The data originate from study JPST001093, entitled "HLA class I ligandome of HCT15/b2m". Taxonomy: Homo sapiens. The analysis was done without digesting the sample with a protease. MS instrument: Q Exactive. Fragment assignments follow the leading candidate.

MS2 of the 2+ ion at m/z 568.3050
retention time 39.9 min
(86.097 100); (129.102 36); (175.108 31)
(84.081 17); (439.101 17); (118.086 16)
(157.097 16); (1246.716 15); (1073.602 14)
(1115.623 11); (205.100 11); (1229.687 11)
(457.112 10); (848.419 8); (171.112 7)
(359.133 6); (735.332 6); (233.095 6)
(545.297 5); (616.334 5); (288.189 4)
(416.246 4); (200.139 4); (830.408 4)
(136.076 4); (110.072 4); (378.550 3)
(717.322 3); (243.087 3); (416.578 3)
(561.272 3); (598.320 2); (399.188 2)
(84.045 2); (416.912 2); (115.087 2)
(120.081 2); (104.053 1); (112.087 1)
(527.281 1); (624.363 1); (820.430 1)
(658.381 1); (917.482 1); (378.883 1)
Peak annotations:
* 118.086 = y1
* 175.108 = y2
* 288.189 = y3
* 233.095 = b2
* 561.272 = b5
* 735.332 = b7
* 848.419 = b8
* 157.097 = y2-18
* 717.322 = b7-18
* 830.408 = b8-18
* 205.100 = a2
* 171.112 = internal-IG
* 200.139 = internal-AK
* 84.045 = Imm-E-18
* 84.081 = Imm-K-17
* 86.097 = Imm-L/I
* 104.053 = Imm-M
Matches:
1) TMAKESSIIGV (99%)
Elemental formula: C48H86N12O17S; Cleavages seen: 6 of 10; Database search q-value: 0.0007; From protein: Quinone oxidoreductase (CRYZ, Q08257); Protein positions: 259-269